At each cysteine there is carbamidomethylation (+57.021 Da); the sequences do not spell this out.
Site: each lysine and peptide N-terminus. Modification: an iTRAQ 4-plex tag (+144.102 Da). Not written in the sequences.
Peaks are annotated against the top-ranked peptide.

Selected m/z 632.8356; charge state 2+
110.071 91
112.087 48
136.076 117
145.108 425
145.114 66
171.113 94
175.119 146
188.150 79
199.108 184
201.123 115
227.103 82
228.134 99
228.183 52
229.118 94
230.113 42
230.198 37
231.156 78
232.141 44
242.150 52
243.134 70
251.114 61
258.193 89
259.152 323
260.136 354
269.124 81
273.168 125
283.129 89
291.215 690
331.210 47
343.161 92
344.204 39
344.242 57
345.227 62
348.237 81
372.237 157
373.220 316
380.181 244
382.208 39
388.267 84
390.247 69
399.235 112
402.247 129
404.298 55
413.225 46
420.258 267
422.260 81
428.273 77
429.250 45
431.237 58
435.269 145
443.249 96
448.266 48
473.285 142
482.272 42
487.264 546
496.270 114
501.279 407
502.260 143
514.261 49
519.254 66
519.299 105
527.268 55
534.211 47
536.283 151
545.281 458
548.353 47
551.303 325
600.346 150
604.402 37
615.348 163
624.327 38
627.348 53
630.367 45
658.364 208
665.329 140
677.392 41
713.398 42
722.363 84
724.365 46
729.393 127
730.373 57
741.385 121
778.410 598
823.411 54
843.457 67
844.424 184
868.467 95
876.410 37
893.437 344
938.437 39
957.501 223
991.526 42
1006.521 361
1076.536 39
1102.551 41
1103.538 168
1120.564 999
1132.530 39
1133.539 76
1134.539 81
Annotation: 283.129 y2, 380.181 y3, 536.283 y4, 665.329 y5, 778.410 y6, 893.437 y7, 1006.521 y8, 259.152 b1, 372.237 b2, 487.264 b3, 600.346 b4, 729.393 b5, 443.249 b6²⁺, 519.254 y4-NH3, 876.410 y7-NH3, 868.467 b6-NH3, 231.156 a1, 344.242 a2, 624.327 parent-NH3²⁺, 399.235 int IER, 514.261 int DIER, 112.087 imm. R-NH3, 136.076 imm. Y, 145.108 cleaved tag
ID: NLDIERPTY, probability 99%
Formula: C53[13C]3H89N14[15N]O18; Theoretical neutral mass: 1263.6581 Da; Mass error: -1.1 ppm; Matched intensity: 32%; Bonds covered: 7 of 8; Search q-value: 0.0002; Termini: one end was not made by the enzyme; Order not fixed by the main ion series: T8-Y9

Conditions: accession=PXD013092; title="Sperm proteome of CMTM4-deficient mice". In terms of species, the sample is from Mus musculus. Sample details: material: sperm; itraq mix: Cmtm4 knockout and wild type. The proteins underwent trypsin digestion. The mass spectrometer used for acquisition was Q Exactive.